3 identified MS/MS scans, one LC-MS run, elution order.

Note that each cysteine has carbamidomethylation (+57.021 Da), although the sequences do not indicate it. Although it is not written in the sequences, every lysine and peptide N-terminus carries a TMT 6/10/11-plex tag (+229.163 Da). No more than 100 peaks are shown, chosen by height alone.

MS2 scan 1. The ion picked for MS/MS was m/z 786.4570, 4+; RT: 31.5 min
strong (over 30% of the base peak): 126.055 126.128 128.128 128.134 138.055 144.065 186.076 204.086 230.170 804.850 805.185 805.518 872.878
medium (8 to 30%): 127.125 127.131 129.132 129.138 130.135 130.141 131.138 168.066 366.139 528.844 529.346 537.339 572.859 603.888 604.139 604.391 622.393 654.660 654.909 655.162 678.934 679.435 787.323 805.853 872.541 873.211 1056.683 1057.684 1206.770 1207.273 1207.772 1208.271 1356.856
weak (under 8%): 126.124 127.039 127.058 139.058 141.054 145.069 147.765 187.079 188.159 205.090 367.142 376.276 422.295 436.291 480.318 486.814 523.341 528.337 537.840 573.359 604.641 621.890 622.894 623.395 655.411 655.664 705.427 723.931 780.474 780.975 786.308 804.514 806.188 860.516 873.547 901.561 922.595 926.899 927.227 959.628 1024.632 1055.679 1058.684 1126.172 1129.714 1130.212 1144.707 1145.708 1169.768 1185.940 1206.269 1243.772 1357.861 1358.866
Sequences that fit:
  QKGVTTAVIPPKEK with O-linked sugar of composition HexNAc2Hex2 (+730.264 Da) (unlocalised) (confidence 0.90)
Marked peaks: 126.124 -> reporter; 126.128 -> reporter; 127.125 -> reporter; 127.131 -> reporter; 128.128 -> reporter; 128.134 -> reporter; 129.132 -> reporter; 129.138 -> reporter; 130.135 -> reporter; 130.141 -> reporter; 131.138 -> reporter; 138.055 -> HexNAc fragment; 139.058 -> HexNAc fragment isotope; 144.065 -> HexNAc fragment; 145.069 -> HexNAc fragment isotope; 168.066 -> HexNAc-2H2O; 186.076 -> HexNAc-H2O; 187.079 -> HexNAc-H2O isotope; 204.086 -> HexNAc; 205.090 -> HexNAc isotope; 230.170 -> tag ion; 366.139 -> HexHexNAc; 367.142 -> HexHexNAc isotope; 376.276 -> y(1)+; 436.291 -> b(4)++; 480.318 -> y(4)++; 486.814 -> b(5)++; 528.337 -> b(6)-H2O++; 528.844 -> y(5)++; 529.346 -> y(5)++ isotope; 537.339 -> b(6)++; 537.840 -> b(6)++ isotope; 572.859 -> b(7)++; 573.359 -> b(7)++ isotope; 603.888 -> Y0++++; 604.139 -> Y0++++ isotope; 604.391 -> Y0++++ 2nd isotope; 604.641 -> Y0++++ 3rd isotope; 622.393 -> b(8)++; 622.894 -> b(8)++ isotope; 623.395 -> b(8)++ 2nd isotope; 654.660 -> Y1++++; 654.909 -> Y1++++ isotope; 655.162 -> Y1++++ 2nd isotope; 655.411 -> Y1++++ 3rd isotope; 678.934 -> b(9)++; 679.435 -> b(9)++ isotope; 804.850 -> Y0+++; 805.185 -> Y0+++ isotope; 805.518 -> Y0+++ 2nd isotope; 805.853 -> Y0+++ 3rd isotope; 872.541 -> Y1+++; 872.878 -> Y1+++ isotope; 873.211 -> Y1+++ 2nd isotope; 873.547 -> Y1+++ 3rd isotope; 959.628 -> y(4)+; 1056.683 -> y(5)+; 1057.684 -> y(5)+ isotope; 1058.684 -> y(5)+ 2nd isotope; 1144.707 -> b(7)+; 1145.708 -> b(7)+ isotope; 1169.768 -> y(6)+; 1206.770 -> Y0++; 1207.273 -> Y0++ isotope; 1207.772 -> Y0++ 2nd isotope; 1208.271 -> Y0++ 3rd isotope; 1243.772 -> b(8)+; 1356.856 -> b(9)+; 1357.861 -> b(9)+ isotope; 1358.866 -> b(9)+ 2nd isotope

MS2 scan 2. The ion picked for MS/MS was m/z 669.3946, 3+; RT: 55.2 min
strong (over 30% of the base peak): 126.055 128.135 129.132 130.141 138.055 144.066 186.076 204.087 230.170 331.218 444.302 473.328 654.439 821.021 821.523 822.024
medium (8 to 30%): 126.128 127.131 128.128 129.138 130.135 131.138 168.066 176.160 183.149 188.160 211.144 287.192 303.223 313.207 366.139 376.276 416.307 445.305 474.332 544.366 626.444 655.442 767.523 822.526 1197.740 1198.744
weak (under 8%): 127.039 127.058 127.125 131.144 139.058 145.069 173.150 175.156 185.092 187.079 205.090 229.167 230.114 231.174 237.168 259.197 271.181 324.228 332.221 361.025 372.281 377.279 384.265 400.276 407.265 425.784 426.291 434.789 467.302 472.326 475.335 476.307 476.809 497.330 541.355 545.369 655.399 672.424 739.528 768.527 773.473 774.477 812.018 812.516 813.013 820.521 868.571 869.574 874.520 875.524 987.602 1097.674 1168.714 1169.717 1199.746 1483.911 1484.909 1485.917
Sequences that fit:
  TLPILTTQAPK and O-linked sugar of composition HexNAc1Hex1 (+365.132 Da), position not fixed by the fragments (confidence 0.90)
Marked peaks: 126.128 -> reporter; 127.125 -> reporter; 127.131 -> reporter; 128.128 -> reporter; 128.135 -> reporter; 129.132 -> reporter; 129.138 -> reporter; 130.135 -> reporter; 130.141 -> reporter; 131.138 -> reporter; 131.144 -> reporter; 138.055 -> HexNAc fragment; 139.058 -> HexNAc fragment isotope; 144.066 -> HexNAc fragment; 145.069 -> HexNAc fragment isotope; 168.066 -> HexNAc-2H2O; 183.149 -> internal-LP-CO; 186.076 -> HexNAc-H2O; 187.079 -> HexNAc-H2O isotope; 204.087 -> HexNAc; 205.090 -> HexNAc isotope; 211.144 -> internal-LP; 230.114 -> internal-TQ; 230.170 -> tag ion; 231.174 -> tag ion isotope; 237.168 -> y(2)++; 303.223 -> a(1)+; 324.228 -> internal-LPI; 331.218 -> b(1)+; 332.221 -> b(1)+ isotope; 366.139 -> HexHexNAc; 376.276 -> y(1)+; 377.279 -> y(1)+ isotope; 416.307 -> a(2)+; 426.291 -> b(2)-H2O+; 444.302 -> b(2)+; 445.305 -> b(2)+ isotope; 473.328 -> y(2)+; 474.332 -> y(2)+ isotope; 475.335 -> y(2)+ 2nd isotope; 541.355 -> b(3)+; 544.366 -> y(3)+; 545.369 -> y(3)+ isotope; 626.444 -> a(4)+; 654.439 -> b(4)+; 655.399 -> y(4)-NH3+; 655.442 -> b(4)+ isotope; 672.424 -> y(4)+; 739.528 -> a(5)+; 767.523 -> b(5)+; 768.527 -> b(5)+ isotope; 773.473 -> y(5)+; 774.477 -> y(5)+ isotope; 821.021 -> Y0++; 821.523 -> Y0++ isotope; 822.024 -> Y0++ 2nd isotope; 822.526 -> Y0++ 3rd isotope; 868.571 -> b(6)+; 869.574 -> b(6)+ isotope; 874.520 -> y(6)+; 875.524 -> y(6)+ isotope; 987.602 -> y(7)+; 1097.674 -> b(8)+; 1168.714 -> b(9)+; 1169.717 -> b(9)+ isotope; 1197.740 -> y(9)+; 1198.744 -> y(9)+ isotope; 1199.746 -> y(9)+ 2nd isotope

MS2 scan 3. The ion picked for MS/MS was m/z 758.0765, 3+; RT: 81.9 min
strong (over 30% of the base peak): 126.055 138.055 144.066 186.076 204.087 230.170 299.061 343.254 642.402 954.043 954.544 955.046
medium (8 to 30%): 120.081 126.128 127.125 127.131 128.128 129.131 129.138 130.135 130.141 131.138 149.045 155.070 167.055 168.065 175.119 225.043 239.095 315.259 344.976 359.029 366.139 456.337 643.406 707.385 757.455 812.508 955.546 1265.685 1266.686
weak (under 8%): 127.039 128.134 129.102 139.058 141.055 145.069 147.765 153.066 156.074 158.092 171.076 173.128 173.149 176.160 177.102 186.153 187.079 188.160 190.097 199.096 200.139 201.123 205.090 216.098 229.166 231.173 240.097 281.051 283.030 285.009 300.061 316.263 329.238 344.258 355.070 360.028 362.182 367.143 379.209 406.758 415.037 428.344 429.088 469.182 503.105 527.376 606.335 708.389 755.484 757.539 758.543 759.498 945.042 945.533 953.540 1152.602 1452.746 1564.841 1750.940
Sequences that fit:
  LIADLGSTSITNLGFR with O-linked sugar of composition HexNAc1Hex1 (+365.132 Da) (unlocalised) (confidence 0.90)
Marked peaks: 120.081 -> F immonium; 126.128 -> reporter; 127.125 -> reporter; 127.131 -> reporter; 128.128 -> reporter; 128.134 -> reporter; 129.131 -> reporter; 129.138 -> reporter; 130.135 -> reporter; 130.141 -> reporter; 131.138 -> reporter; 138.055 -> HexNAc fragment; 139.058 -> HexNAc fragment isotope; 144.066 -> HexNAc fragment; 145.069 -> HexNAc fragment isotope; 158.092 -> y(1)-NH3+; 168.065 -> HexNAc-2H2O; 173.128 -> internal-SI-CO; 175.119 -> y(1)+; 186.076 -> HexNAc-H2O; 187.079 -> HexNAc-H2O isotope; 201.123 -> internal-SI; 204.087 -> HexNAc; 205.090 -> HexNAc isotope; 216.098 -> internal-TN; 230.170 -> tag ion; 231.173 -> tag ion isotope; 315.259 -> a(1)+; 316.263 -> a(1)+ isotope; 343.254 -> b(1)+; 344.258 -> b(1)+ isotope; 362.182 -> y(3)-NH3+; 366.139 -> HexHexNAc; 367.143 -> HexHexNAc isotope; 379.209 -> y(3)+; 428.344 -> a(2)+; 456.337 -> b(2)+; 527.376 -> b(3)+; 606.335 -> y(5)+; 642.402 -> b(4)+; 643.406 -> b(4)+ isotope; 707.385 -> y(6)+; 708.389 -> y(6)+ isotope; 755.484 -> b(5)+; 812.508 -> b(6)+; 954.043 -> Y0++; 954.544 -> Y0++ isotope; 955.046 -> Y0++ 2nd isotope; 955.546 -> Y0++ 3rd isotope; 1152.602 -> y(11)+; 1265.685 -> y(12)+; 1266.686 -> y(12)+ isotope; 1564.841 -> y(15)+

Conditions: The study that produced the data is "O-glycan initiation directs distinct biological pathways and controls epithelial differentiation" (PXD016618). The sample comes from Homo sapiens. Conditions of this sample: run type: fraction series; strain: HaCaT; material: keratinocyte cell line; extract: Jacalin lectin enriched desialylated O-glycopeptides; method: TMT10plex, Orbitrap Fusion, HCD/ETD; mixed conditions: wild type, GALNT1 knockout, GALNT2 knockout, GALNT3 knockout (three clones each); fraction: high pH fraction 7. The proteins underwent trypsin digestion.